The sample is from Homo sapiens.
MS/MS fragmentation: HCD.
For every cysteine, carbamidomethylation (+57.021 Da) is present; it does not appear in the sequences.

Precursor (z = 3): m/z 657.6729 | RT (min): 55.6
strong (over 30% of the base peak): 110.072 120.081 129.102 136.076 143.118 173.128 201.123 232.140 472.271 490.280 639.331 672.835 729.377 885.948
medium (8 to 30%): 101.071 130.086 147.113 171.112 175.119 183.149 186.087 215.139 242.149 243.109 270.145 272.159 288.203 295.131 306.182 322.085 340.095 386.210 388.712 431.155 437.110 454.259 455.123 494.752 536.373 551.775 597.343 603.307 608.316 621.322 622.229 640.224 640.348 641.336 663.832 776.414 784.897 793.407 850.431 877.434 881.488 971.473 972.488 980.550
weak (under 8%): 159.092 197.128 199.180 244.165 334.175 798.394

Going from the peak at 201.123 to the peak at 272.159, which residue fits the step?
Delta = 71.036; match: alanine (A) (residue mass 71.037).

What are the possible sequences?
1. SLANQLELNPDFSRPNR	confident, 99%

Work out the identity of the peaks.
a2 = 173.13; y11(2+) = 672.84; y12(2+) = 729.38; imm. F = 120.08; b2 = 201.12; y15(2+) = 885.95; y1 = 175.12; y10(2+) = 608.32; y6(2+) = 388.71; y14(2+) = 850.43; imm. Q = 101.07; b14(2+) = 793.41; y9(2+) = 551.78; y8(2+) = 494.75; b14-NH3(2+) = 784.90; AN internal = 186.09; y6 = 776.41; y8-NH3 = 971.47; y11-H2O(2+) = 663.83; b3 = 272.16; NQ internal = 243.11; y15-NH3(2+) = 877.43; QL internal = 242.15; a3 = 244.17

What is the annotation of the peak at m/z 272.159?
mz=272.159; ion=b3; description=the first 3 residues (SLA), charge 1+